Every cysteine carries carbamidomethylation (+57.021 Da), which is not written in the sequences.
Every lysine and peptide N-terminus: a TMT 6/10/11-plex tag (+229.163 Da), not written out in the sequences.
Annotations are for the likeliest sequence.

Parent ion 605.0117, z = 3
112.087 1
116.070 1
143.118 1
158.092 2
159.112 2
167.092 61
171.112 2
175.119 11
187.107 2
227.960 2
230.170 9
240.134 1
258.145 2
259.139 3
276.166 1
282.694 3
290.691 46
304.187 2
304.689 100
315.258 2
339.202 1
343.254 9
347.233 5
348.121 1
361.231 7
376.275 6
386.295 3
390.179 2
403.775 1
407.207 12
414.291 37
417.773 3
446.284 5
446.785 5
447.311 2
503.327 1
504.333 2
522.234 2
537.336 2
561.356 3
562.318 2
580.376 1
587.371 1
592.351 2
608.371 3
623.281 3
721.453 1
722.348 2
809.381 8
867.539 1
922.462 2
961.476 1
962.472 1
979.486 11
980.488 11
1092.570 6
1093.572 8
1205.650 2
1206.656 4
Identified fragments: y1 +K (376.28), y3 +TD (592.35), whole tag (230.17)
Putative peptide: M[+15.9949]FGATLEIITDK (45%)
Observed mass: 1812.013 Da

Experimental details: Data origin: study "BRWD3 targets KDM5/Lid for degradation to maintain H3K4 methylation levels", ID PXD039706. Derived from Drosophila melanogaster. Conditions of this sample: material: embryos; time: 18-24 h after egg laying; extract: anti-HA immunoprecipitation; mixed conditions: BRWD3-HA IP and Oregon-R control IP, 3 replicates each. The digestion used trypsin. How were the spectra acquired? On Orbitrap Fusion, using HCD.